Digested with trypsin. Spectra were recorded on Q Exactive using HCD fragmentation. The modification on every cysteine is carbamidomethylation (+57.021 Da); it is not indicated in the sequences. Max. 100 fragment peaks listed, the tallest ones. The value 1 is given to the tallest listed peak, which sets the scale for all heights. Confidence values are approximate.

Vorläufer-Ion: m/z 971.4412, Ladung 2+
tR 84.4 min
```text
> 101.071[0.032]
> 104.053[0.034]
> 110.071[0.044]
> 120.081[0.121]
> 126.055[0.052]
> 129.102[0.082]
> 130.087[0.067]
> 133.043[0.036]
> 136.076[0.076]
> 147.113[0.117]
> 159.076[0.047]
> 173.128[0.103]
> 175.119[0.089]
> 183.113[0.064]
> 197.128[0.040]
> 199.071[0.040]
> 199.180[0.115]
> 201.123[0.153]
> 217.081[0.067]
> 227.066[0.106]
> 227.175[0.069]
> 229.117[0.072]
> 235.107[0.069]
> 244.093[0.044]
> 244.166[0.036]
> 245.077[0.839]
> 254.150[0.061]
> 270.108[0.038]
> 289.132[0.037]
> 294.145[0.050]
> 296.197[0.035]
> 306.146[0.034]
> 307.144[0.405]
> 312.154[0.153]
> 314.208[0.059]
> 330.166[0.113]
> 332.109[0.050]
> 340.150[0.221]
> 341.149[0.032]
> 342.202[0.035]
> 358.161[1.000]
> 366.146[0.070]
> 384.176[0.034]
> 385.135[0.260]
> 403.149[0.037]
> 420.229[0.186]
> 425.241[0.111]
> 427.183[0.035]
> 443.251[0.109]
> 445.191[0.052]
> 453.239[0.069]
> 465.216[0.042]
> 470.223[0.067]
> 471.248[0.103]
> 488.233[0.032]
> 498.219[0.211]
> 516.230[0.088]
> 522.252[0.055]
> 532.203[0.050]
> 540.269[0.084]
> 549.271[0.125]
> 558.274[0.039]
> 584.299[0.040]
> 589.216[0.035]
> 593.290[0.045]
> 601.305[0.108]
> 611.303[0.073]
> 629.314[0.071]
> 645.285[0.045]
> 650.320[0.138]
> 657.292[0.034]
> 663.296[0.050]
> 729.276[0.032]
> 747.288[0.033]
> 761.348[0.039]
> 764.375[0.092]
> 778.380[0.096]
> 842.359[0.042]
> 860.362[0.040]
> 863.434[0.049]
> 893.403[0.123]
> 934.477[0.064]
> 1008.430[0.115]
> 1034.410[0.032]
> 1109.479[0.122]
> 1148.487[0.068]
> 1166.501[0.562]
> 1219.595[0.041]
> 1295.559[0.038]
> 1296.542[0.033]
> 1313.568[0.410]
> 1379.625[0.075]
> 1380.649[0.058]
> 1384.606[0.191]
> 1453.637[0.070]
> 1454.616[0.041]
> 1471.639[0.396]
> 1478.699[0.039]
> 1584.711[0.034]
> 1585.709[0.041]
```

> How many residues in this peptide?
Residue count: 17.

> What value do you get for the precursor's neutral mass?
Using (m/z − 1.00728) × 2, the mass is 1940.868 Da.

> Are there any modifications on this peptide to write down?
Negative.

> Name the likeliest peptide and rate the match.
EDLISAFGTDDQTEICK (99%)

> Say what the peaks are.
mz,ion
147.113,y1
307.144,y2
420.229,y3
549.271,y4
650.320,y5
778.380,y6
893.403,y7
1008.430,y8
1109.479,y9
1166.501,y10
1313.568,y11
657.292,y11^2+
1384.606,y12
1471.639,y13
1584.711,y14
245.077,b2
358.161,b3
471.248,b4
558.274,b5
629.314,b6
129.102,y1-H2O
130.087,y1-NH3
289.132,y2-H2O
761.348,y6-NH3
1148.487,y10-H2O
1295.559,y11-H2O
1296.542,y11-NH3
1453.637,y13-H2O
1454.616,y13-NH3
227.066,b2-H2O
340.150,b3-H2O
453.239,b4-H2O
540.269,b5-H2O
611.303,b6-H2O
217.081,a2
330.166,a3
443.251,a4
159.076,int SA
173.128,int IS-CO
183.113,int IS-H2O
199.180,int LI-CO
201.123,int IS
227.175,int LI
229.117,int DL
244.093,int DQ
296.197,int LIS-H2O
306.146,int SAF
314.208,int LIS
332.109,int TDD
342.202,int DLI
101.071,immonium Q
120.081,immonium F
133.043,immonium C(cam)
1585.709,y14 isotope

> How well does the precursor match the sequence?
Compared with the calculated m/z (971.4409), the error amounts to +0.3 ppm.

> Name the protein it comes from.
Ribosome maturation protein SBDS (SBDS, Q9Y3A5, Homo sapiens), residues 69 to 85; the same sequence is also encoded elsewhere (other genes: 1).

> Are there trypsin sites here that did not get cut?
No missed cleavages.

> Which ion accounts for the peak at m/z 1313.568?
The peak at m/z 1313.568 belongs to y11, i.e. the last 11 residues (FGTDDQTEICK), charge 1+.